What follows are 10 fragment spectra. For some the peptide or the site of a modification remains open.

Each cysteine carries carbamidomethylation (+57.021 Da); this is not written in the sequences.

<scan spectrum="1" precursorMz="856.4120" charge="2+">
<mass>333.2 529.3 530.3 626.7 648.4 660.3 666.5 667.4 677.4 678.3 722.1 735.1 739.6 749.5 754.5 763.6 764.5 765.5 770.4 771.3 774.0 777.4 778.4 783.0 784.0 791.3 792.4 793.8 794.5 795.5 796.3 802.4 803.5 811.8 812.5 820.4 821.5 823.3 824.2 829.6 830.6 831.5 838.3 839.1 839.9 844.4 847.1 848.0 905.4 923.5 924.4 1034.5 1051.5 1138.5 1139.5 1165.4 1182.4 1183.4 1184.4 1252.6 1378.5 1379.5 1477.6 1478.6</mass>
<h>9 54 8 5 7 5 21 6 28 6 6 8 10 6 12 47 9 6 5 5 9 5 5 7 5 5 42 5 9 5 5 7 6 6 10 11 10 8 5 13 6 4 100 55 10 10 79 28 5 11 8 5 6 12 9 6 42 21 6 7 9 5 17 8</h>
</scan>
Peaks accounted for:
y3: 333.2
y5: 529.3
y6: 666.5
y7: 794.5
y8: 923.5
y9: 1051.5
y10: 1138.5
y11: 1252.6
y11^2+: 626.7
y12^2+: 677.4
y14^2+: 763.6
b7: 660.3
b11: 1182.4
b13: 1378.5
b14: 1477.6
b14^2+: 739.6
y6-H2O: 648.4
y7-NH3: 777.4
y8-H2O: 905.4
y9-NH3: 1034.5
y14-H2O^2+: 754.5
b8-H2O: 770.4
b11-NH3: 1165.4
p-H2O^2+: 847.1
y5 isotope: 530.3
y6 isotope: 667.4
y7 isotope: 795.5
y8 isotope: 924.4
y10 isotope: 1139.5
b11 isotope: 1183.4
b13 isotope: 1379.5
b14 isotope: 1478.6
First choice: GQGDTNSQEQHPVVSK with an M+1 precursor
Conf.: 0.99
Measured neutral mass: 1710.809 Da (M+1 peak)

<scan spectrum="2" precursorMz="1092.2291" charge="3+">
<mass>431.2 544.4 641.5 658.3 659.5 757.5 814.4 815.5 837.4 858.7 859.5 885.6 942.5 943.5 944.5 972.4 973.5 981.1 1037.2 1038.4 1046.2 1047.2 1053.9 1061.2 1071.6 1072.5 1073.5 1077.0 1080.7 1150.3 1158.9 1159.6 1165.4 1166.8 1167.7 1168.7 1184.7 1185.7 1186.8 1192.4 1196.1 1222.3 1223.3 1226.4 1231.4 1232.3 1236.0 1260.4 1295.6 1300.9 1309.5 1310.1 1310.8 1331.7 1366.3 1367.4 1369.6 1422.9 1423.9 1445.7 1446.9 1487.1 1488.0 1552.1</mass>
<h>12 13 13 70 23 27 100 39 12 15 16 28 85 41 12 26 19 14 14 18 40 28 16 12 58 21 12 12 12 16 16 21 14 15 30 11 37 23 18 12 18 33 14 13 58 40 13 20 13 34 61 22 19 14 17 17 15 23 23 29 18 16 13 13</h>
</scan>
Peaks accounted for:
y3: 431.2
y4: 544.4
y5: 658.3
y6: 757.5
y7: 814.4
y8: 885.6
y9: 942.5
y10: 1071.6
y11: 1184.7
y12: 1331.7
y13: 1445.7
y18^2+: 1038.4
b9: 972.4
b18^2+: 1046.2
b22^2+: 1231.4
b24^2+: 1309.5
b25^2+: 1366.3
b26^2+: 1422.9
b27^2+: 1487.1
b18-H2O^2+: 1037.2
b22-H2O^2+: 1222.3
y5 isotope: 659.5
y7 isotope: 815.5
y9 isotope: 943.5
b9 isotope: 973.5
y10 isotope: 1072.5
y11 isotope: 1185.7
y13 isotope: 1446.9
First choice: ILDSNKN(deam)GEINFQELINFIEGAGVNLQQR
Conf.: 0.55
Alternatives: ILDSN(deam)KNGEINFQELINFIEGAGVNLQQR (0.20); ILDSNKNGEIN(deam)FQELINFIEGAGVNLQQR (0.15)
These differ only in where the modification sits.
Protein match: EF-hand domain-containing protein (A0A8W8MDN1); Measured neutral mass: 3273.665 Da

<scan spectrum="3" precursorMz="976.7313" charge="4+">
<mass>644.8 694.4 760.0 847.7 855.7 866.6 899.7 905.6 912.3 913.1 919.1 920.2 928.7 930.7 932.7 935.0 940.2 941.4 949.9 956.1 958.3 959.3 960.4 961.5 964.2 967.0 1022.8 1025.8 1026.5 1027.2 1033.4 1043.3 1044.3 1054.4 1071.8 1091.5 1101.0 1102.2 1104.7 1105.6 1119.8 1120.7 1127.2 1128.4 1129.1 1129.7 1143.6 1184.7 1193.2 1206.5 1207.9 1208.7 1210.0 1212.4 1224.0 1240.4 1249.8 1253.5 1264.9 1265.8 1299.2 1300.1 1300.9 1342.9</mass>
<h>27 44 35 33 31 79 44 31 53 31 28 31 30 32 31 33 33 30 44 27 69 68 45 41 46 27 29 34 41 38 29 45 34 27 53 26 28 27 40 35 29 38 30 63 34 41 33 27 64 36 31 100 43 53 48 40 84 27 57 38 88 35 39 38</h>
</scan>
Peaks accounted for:
y8: 905.6
y9: 1033.4
y18^2+: 1071.8
y19^2+: 1129.1
y20^2+: 1193.2
y21^2+: 1249.8
y22^2+: 1299.2
y23^2+: 1342.9
b10: 1120.7
b18^2+: 1054.4
First choice: DIRPEAVPEIVSVLQDWCTGCEAMLQSIETQISK with an M+1 precursor
Conf.: 0.90
Measured neutral mass: 3902.896 Da (M+1 peak)

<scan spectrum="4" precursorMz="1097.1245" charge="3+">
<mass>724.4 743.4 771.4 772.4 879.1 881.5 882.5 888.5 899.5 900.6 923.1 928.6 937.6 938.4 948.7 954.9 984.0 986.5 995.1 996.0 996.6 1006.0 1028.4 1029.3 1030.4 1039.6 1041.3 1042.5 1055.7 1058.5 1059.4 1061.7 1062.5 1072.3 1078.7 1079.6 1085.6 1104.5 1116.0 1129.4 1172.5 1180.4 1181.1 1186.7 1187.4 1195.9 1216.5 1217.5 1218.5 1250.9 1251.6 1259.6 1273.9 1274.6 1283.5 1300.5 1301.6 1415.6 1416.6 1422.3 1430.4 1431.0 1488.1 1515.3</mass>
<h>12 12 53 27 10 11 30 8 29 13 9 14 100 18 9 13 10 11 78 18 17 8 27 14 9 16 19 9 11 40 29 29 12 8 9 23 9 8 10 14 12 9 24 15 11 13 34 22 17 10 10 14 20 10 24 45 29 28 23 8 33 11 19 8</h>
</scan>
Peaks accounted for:
y7: 771.4
y8: 899.5
y9: 1028.4
y10: 1129.4
y11: 1216.5
y16^2+: 888.5
y17^2+: 937.6
y18^2+: 995.1
y20^2+: 1116.0
y21^2+: 1180.4
y23^2+: 1273.9
y26^2+: 1430.4
b6: 743.4
b9: 1058.5
b10: 1172.5
b11: 1300.5
b12: 1415.6
b22^2+: 1259.6
y8-NH3: 882.5
b9-NH3: 1041.3
b11-NH3: 1283.5
y7 isotope: 772.4
y8 isotope: 900.6
y9 isotope: 1029.3
b9 isotope: 1059.4
y11 isotope: 1217.5
b11 isotope: 1301.6
b12 isotope: 1416.6
First choice: EWNPSEDAENQDPNESTESTEQPTEEAPK with an M+1 precursor
Conf.: 0.80
Alternatives: none of these (0.20)
Measured neutral mass: 3288.352 Da (M+1 peak)

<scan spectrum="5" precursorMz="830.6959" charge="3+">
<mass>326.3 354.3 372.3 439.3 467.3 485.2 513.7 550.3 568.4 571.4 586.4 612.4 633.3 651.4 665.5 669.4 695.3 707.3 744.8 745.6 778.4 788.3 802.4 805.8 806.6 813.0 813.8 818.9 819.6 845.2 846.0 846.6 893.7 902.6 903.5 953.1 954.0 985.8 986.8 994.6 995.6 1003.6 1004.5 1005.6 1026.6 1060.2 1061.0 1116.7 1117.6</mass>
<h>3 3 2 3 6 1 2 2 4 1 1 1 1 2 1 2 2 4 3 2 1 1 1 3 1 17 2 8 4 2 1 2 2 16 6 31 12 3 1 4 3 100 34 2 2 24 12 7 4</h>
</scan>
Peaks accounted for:
y16^2+: 845.2
y17^2+: 902.6
y18^2+: 953.1
y19^2+: 1003.6
y20^2+: 1060.2
y20^3+: 707.3
y21^2+: 1116.7
y21^3+: 744.8
b3: 372.3
y19-H2O^2+: 994.6
b3-H2O: 354.3
b4-H2O: 467.3
b5-H2O: 568.4
First choice: EEIITTDDEDTSN(deam)NNSVSGSHPK
Conf.: 0.75
Alternatives: EEIITTDDEDTSNNN(deam)SVSGSHPK (0.05); EEIITTDDEDTSNN(deam)NSVSGSHPK (0.05); none of these (0.15)
These differ only in where the modification sits.
Measured neutral mass: 2489.066 Da

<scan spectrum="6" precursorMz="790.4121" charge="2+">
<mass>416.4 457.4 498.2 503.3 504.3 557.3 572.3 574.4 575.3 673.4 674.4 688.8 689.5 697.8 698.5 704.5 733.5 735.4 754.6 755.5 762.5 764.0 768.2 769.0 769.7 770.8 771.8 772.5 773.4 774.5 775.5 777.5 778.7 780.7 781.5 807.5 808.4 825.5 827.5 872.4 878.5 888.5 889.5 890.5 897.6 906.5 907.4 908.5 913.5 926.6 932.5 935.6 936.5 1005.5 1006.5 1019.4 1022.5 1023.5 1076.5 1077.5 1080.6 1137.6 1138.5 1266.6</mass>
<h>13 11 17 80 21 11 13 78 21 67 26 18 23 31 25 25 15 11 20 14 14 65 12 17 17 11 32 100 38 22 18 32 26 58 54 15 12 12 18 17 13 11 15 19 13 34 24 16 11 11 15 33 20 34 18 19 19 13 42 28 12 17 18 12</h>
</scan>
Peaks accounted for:
y3: 416.4
y4: 503.3
y5: 574.4
y6: 673.4
y7: 772.5
y8: 935.6
y9: 1022.5
y10: 1137.6
y11: 1266.6
y12^2+: 697.8
y13^2+: 733.5
b5: 557.3
b7: 807.5
b8: 906.5
b9: 1005.5
b10: 1076.5
b8-H2O: 888.5
b8-NH3: 889.5
p-H2O^2+: 780.7
y4 isotope: 504.3
y5 isotope: 575.3
y6 isotope: 674.4
y7 isotope: 773.4
b8 isotope: 907.4
y8 isotope: 936.5
b9 isotope: 1006.5
y9 isotope: 1023.5
b10 isotope: 1077.5
First choice: LAQEDSYVVASLQR with an M+1 precursor
Conf.: 0.99
Measured neutral mass: 1578.810 Da (M+1 peak)

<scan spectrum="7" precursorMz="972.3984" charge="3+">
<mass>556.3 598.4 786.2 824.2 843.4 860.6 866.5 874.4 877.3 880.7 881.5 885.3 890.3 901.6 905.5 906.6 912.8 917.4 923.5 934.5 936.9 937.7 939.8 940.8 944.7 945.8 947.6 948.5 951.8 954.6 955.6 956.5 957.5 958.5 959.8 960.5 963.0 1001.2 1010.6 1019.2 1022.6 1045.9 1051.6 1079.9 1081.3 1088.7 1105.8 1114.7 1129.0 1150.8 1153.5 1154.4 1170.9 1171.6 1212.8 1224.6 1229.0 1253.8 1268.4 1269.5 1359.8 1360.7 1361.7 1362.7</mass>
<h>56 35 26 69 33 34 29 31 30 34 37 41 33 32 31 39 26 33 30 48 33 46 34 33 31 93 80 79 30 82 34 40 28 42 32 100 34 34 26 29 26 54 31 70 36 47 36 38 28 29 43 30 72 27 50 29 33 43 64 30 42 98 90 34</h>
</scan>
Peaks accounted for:
y4: 556.3
y7: 843.4
y8: 958.5
y14^2+: 824.2
y15^2+: 881.5
y16^2+: 945.8
y17^2+: 1019.2
b7: 877.3
b9: 1153.5
b10: 1268.4
b18^2+: 1079.9
b21^2+: 1253.8
y17-H2O^2+: 1010.6
b9 isotope: 1154.4
b10 isotope: 1269.5
First choice: CQEEGCLFEDPEFDAEDSSIFFSR with an M+1 precursor
Conf.: 0.90
Measured neutral mass: 2914.173 Da (M+1 peak)

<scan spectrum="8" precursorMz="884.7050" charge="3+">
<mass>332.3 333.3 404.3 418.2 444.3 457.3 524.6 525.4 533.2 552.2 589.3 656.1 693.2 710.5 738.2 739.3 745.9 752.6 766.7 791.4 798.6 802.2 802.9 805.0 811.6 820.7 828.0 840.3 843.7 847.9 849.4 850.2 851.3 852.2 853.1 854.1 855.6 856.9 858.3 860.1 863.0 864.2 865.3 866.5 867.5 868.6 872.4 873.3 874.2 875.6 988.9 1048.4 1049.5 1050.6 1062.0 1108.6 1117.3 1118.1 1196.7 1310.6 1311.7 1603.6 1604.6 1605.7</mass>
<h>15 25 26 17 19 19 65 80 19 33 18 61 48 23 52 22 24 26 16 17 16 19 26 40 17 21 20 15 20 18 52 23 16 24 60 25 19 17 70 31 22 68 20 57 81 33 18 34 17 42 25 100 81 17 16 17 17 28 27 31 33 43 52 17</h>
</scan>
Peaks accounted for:
y4: 418.2
y7: 791.4
y9: 1048.4
y14^2+: 811.6
y15^2+: 875.6
b13^2+: 745.9
b14: 1603.6
b19-H2O^2+: 1108.6
b10 or b19^2+: 1117.3
y9 isotope: 1049.5
First choice: NQESADQEQSEEDIPCCNVGVSR with an M+1 precursor
Conf.: 0.85
Alternatives: none of these (0.15)
Measured neutral mass: 2651.093 Da (M+1 peak)

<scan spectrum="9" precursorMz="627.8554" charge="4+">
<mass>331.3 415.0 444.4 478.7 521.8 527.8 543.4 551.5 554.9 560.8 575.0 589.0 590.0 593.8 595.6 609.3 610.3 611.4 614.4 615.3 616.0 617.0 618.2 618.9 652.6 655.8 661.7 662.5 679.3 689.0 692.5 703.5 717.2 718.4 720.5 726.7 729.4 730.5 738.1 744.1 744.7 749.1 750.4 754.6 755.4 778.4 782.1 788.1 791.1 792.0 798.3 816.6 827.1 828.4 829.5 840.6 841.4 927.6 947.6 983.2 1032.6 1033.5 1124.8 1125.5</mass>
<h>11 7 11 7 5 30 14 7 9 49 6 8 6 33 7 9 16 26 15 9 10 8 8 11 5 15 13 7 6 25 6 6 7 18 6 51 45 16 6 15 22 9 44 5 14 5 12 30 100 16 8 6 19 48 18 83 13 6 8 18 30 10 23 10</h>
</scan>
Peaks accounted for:
y3: 331.3
y4: 444.4
y5: 543.4
y6: 614.4
y7: 729.4
y8: 828.4
y8^2+: 415.0
y9: 927.6
b11^2+: 611.4
b12^2+: 661.7
b14^2+: 791.1
b14^3+: 527.8
b15^2+: 840.6
b15^3+: 560.8
b17^2+: 947.6
b18^2+: 983.2
b18^3+: 655.8
b19^2+: 1032.6
b19^3+: 689.0
b21^2+: 1124.8
b21^3+: 750.4
b22^3+: 788.1
b6-NH3: 679.3
b13^2+ or b20^3+: 726.7
y7 isotope: 730.5
y8 isotope: 829.5
First choice: TKVHTELADLLTEEVVDAVLAIK with an M+1 precursor
Conf.: 0.99
Measured neutral mass: 2507.392 Da (M+1 peak)

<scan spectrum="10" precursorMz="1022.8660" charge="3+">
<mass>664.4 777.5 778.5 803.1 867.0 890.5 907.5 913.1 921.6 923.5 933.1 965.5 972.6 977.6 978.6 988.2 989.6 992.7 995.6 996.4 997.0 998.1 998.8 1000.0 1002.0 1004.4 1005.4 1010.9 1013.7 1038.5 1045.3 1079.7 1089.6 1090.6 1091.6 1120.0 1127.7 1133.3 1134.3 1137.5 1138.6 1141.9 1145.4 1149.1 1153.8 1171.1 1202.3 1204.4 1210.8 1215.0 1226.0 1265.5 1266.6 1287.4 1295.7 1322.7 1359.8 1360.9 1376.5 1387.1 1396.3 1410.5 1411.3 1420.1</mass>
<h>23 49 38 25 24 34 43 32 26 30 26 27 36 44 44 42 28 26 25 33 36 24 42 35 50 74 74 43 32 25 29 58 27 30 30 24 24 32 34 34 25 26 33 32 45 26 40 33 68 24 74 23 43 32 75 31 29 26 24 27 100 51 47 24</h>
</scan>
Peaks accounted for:
y5: 664.4
y6: 777.5
y8: 977.6
y9: 1090.6
y22^2+: 1266.6
y24^2+: 1359.8
y25^2+: 1410.5
b9: 1005.4
b19^2+: 1045.3
b21^2+: 1145.4
b23^2+: 1265.5
y7 or b8: 890.5
First choice: FVTEGLNEDDDEGTRLALLSLLQFLTR with an M+1 precursor
Conf.: 0.35
Alternatives: FVTEGLN(deam)EDDDEGTRLALLSLLQFLTR (0.25); none of these (0.40)
The extra dalton could be deamidation or an isotope peak.
Measured neutral mass: 3065.576 Da (M+1 peak)

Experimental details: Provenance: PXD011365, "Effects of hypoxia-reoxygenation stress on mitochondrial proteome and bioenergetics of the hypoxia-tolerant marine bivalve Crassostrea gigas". The sample was obtained from Magallana gigas. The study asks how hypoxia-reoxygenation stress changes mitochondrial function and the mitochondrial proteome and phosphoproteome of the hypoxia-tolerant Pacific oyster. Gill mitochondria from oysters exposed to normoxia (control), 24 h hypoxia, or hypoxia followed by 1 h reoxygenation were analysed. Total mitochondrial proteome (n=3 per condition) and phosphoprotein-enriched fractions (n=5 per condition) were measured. Digest: trypsin. Low-resolution MS/MS; allow 0.5 m/z on fragment masses.